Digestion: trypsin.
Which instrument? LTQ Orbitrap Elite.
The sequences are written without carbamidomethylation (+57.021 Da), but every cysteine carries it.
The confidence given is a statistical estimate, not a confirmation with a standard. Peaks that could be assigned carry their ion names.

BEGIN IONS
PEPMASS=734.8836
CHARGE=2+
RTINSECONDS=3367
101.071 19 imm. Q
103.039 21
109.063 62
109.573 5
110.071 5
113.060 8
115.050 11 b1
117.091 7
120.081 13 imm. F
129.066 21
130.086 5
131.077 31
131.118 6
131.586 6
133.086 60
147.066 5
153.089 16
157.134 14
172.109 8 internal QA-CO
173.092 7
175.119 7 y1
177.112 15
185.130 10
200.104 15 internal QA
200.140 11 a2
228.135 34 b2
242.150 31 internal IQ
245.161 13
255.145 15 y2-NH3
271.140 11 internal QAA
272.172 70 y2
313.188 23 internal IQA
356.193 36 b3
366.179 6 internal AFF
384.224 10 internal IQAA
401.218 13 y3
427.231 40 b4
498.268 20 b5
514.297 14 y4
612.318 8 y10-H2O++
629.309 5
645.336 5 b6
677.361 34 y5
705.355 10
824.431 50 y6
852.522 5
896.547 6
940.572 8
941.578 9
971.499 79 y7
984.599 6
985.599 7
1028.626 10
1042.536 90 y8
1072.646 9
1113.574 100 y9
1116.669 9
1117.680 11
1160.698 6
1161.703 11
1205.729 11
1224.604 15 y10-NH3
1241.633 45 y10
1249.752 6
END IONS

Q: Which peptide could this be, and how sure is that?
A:
1. (+43.01)-AIQAAFFYLEPR (90%)